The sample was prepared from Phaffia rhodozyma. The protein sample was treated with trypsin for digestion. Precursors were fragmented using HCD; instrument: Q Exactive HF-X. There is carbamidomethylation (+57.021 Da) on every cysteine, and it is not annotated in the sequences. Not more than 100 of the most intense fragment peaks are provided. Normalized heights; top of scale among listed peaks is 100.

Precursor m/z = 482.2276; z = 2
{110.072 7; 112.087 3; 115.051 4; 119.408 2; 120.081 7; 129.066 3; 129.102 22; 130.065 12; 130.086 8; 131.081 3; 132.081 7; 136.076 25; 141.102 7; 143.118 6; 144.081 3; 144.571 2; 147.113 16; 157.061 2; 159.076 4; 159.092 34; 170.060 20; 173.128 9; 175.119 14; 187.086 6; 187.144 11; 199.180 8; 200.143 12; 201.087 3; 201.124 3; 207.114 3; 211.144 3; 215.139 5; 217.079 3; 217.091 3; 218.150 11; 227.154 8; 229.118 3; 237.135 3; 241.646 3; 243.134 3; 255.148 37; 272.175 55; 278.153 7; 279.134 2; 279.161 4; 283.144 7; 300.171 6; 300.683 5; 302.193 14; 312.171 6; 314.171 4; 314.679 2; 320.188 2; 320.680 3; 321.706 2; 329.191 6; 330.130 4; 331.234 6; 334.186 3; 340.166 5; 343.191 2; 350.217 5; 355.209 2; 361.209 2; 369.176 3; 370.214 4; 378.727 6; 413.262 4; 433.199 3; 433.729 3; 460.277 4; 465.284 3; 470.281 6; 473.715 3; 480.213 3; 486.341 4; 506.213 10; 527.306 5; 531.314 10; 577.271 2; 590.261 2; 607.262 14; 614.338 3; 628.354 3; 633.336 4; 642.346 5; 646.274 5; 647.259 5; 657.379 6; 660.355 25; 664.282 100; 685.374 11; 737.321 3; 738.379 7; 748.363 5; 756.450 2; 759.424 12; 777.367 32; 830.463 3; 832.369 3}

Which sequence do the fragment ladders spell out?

The 2+ precursor at m/z 482.2276 corresponds to a neutral mass of 962.441 Da.

The y series goes from the C-terminus, and its starting value is water plus a proton (19.018):
y1 175.119: +156.101 = R
y(n) 506.213: +331.094 = a stretch that the mass alone does not identify
y(n) 607.262: +101.049 = T
y(n) 664.282: +57.020 = G
y(n) 777.367: +113.085 = L/I
End of the y ladder to MH+: 186.08 = W

What the steps support is WLGT[331.094]R; they leave the rest open. Read L as L or I.

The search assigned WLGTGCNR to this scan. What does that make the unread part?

331.094 Da is GC[+57.0215]N, whose residues add up to 331.095.
The peptide's calculated mass is 962.439 Da.

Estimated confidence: 0.99
Labelled peaks:
112.087	imm(R-NH3)
159.092	imm(W)
175.119	y1
272.175	a2
300.171	b2
473.715	p-NH3++
506.213	y4
607.262	y5
646.274	y6-H2O
647.259	y6-NH3
664.282	y6
777.367	y7